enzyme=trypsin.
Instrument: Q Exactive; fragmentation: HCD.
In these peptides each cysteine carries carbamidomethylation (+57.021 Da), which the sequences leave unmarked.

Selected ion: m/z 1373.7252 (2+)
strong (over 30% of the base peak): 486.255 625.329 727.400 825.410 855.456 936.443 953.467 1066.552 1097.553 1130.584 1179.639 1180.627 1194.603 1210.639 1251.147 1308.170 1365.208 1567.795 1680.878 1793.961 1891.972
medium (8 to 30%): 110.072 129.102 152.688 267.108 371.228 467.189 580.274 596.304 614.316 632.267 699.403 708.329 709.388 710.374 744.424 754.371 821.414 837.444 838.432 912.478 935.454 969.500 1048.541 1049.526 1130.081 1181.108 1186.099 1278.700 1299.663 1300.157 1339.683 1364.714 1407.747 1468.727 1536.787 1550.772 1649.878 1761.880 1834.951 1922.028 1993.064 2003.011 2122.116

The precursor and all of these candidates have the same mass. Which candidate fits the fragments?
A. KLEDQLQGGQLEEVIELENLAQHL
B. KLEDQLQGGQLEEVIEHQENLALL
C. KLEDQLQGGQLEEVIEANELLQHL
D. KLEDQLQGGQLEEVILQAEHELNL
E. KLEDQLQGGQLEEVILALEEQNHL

KLEDQLQGGQLEEVILQAEHELNL, listed as D. Matching b and y ions: 22 for A, 22 for B, 22 for C, 33 for D and 24 for E.

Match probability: 90%
Fragment assignments: immonium H = 110.072, int. EH = 267.108, b3 = 371.228, int. AEHE = 467.189, b4 = 486.255, b5-18 = 596.304, b5 = 614.316, y5 = 625.329, a6 = 699.403, b6-18 = 709.388, b6-17 = 710.374, b6 = 727.400, y6 = 754.371, y7 = 825.410, b7-18 = 837.444, b7-17 = 838.432, b7 = 855.456, b8 = 912.478, y8-18 = 935.454, y8-17 = 936.443, y8 = 953.467, b9 = 969.500, y9-18 = 1048.541, y9-17 = 1049.526, y9 = 1066.552, b10 = 1097.553, b20^2 = 1130.081, b20^2 isotope = 1130.584, y10 = 1179.639, b21-17^2 = 1186.099, b21^2 = 1194.603, b11 = 1210.639, b22^2 = 1251.147, y11 = 1278.700, b23-17^2 = 1299.663, b23-17^2 isotope = 1300.157, b23^2 = 1308.170, b12 = 1339.683, precursor-18^2 = 1364.714, precursor-17^2 = 1365.208, y12 = 1407.747, b13 = 1468.727, y13 = 1536.787, b14-17 = 1550.772, b14 = 1567.795, y14 = 1649.878, b15 = 1680.878, b16 = 1793.961, y16 = 1834.951, y17 = 1891.972, b17 = 1922.028, b18 = 1993.064, y18-17 = 2003.011, b19 = 2122.116